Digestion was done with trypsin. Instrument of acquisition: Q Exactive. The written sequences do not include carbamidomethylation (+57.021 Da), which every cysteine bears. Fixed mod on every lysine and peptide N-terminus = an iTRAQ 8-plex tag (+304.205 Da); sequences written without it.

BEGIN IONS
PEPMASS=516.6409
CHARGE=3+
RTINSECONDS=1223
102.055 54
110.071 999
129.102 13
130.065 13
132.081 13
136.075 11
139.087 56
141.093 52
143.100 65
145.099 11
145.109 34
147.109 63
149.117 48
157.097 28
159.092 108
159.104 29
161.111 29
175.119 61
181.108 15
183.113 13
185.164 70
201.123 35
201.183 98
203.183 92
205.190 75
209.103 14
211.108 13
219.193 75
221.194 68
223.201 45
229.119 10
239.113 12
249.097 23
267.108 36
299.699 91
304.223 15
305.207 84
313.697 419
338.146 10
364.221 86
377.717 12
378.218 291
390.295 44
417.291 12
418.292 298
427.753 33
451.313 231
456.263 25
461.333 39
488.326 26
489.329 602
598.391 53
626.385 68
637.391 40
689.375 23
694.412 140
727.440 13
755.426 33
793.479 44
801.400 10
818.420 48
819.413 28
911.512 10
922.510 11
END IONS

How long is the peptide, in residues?
A total of 8 residues.

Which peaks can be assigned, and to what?
451.31 y1+ +K, 637.39 y2+ +W, 694.41 y3+ +G, 793.48 y4+ +V, 922.51 y5+ +E, 418.29 b1+ +L, 489.33 b2+ +A, 626.39 b3+ +H, 313.70 b3++, 755.43 b4+ +E, 378.22 b4++, 427.75 b5++ +V, 911.51 b6+ +G, 456.26 b6++, 390.30 a1+, 461.33 a2+, 598.39 a3+, 129.10 int(VG-CO), 157.10 int(VG), 181.11 int(AH-CO), 209.10 int(AH), 239.11 int(HE-CO), 249.10 int(HE-H2O), 267.11 int(HE), 102.06 imm(E), 110.07 imm(H), 159.09 imm(W), 305.21 tag ion

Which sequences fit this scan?
LAHEVGWK
Estimated confidence: 99%

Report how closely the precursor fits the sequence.
Computed m/z 516.6433, giving -4.7 ppm error.